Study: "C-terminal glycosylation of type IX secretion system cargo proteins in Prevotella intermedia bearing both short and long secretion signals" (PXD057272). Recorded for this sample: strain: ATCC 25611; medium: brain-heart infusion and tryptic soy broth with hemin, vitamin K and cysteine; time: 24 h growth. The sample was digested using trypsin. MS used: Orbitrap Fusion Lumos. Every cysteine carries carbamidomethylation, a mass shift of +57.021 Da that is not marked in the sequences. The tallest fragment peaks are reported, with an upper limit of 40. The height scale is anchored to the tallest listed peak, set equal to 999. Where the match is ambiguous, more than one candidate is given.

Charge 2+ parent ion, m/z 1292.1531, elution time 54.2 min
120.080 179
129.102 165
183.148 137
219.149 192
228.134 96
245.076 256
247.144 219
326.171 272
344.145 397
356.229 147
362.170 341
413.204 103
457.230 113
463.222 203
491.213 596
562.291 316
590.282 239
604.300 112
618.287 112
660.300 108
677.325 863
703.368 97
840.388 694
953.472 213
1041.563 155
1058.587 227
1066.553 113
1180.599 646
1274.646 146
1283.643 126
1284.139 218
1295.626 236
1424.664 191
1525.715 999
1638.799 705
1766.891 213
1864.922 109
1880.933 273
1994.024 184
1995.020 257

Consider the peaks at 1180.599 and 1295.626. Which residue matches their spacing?
For a gap of 115.027, the match is aspartate (D), with residue mass 115.027.

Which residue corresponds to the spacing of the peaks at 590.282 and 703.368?
They sit 113.086 apart, and that matches leucine or isoleucine (L/I) (residue mass 113.084).

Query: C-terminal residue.
The residue is glutamate (E).

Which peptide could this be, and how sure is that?
FVDEVLNKITEDNLIYPFREE (prob. 0.99)

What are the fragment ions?
1525.715 [y12]; 677.325 [y5]; 1638.799 [y13]; 840.388 [y6]; 1180.599 [y9]; 491.213 [b4]; 344.145 [internal VDE]; 362.170 [b3]; 562.291 [a5]; 1880.933 [y15]; 1995.020 [y16 isotope]; 245.076 [internal DE]; 590.282 [b5]; 1295.626 [y10]; 1058.587 [b9]; 247.144 [b2]; 1284.139 [precursor-NH3++ isotope]; 1766.891 [y14]; 953.472 [y7]; 219.149 [a2]; 1424.664 [y11]; 1994.024 [y16]; 120.080 [imm F]; 1041.563 [b9-NH3]; 356.229 [internal LNK]; 1283.643 [precursor-NH3++]; 457.230 [internal DEVL]; 1066.553 [y8]; 660.300 [y5-NH3]; 703.368 [b6]; 228.134 [internal LN]

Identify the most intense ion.
m/z 1525.715 is labelled y12, which refers to the last 12 residues (TEDNLIYPFREE), charge 1+.

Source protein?
S-ribosylhomocysteine lyase (PIOMA14_I_1967, A0A0S3UM00), residues 142 to 162; number of other genes with the same peptide: 2.

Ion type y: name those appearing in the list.
y5, y6, y7, y8, y9, y10, y11, y12, y13, y14, y15 and y16.

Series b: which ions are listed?
b2, b3, b4, b5, b6 and b9.